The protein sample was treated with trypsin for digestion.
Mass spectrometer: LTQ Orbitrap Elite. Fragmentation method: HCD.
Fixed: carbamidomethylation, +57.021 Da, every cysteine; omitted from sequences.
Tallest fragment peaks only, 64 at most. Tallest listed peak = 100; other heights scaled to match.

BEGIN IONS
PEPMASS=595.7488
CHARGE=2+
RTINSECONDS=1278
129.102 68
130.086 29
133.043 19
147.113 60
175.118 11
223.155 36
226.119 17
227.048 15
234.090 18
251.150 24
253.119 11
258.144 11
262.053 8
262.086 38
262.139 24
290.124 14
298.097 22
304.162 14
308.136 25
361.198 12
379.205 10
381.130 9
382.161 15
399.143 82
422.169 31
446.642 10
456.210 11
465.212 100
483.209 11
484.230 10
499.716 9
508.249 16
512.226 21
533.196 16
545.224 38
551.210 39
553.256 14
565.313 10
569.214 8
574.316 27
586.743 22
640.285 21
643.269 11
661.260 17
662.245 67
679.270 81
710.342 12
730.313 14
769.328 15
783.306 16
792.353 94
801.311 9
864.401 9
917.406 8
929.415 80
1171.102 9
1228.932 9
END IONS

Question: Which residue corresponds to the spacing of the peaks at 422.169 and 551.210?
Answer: The two peaks differ by 129.041; this matches glutamate (E), residue mass 129.043.

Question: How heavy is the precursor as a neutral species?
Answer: It is 1189.483 Da, since (m/z − 1.00728) × 2 gives that value.

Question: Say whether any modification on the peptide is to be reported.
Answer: No modifications to list.

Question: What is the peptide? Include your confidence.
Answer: TCHIQECDK [0.99]

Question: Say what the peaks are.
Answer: 465.21 is y7++, 792.35 is y6+, 399.14 is b3+, 679.27 is y5+, 929.42 is y7+, 129.10 is y1-H2O+, 662.25 is y5-NH3+, 147.11 is y1+, 551.21 is y4+, 545.22 is y8++, 262.09 is b2+, 223.16 is internal-HI-CO, 422.17 is y3+, 130.09 is y1-NH3+, 262.14 is y2+, 251.15 is internal-HI, 298.10 is internal-CH, 586.74 is parent-H2O++, 512.23 is b4+, 640.29 is b5+, 133.04 is C(cam) immonium, 234.09 is a2+, 661.26 is y5-H2O+, 533.20 is y4-H2O+, 508.25 is internal-HIQE, 769.33 is b6+, 484.23 is a4+, 379.21 is internal-HIQ, 381.13 is b3-H2O+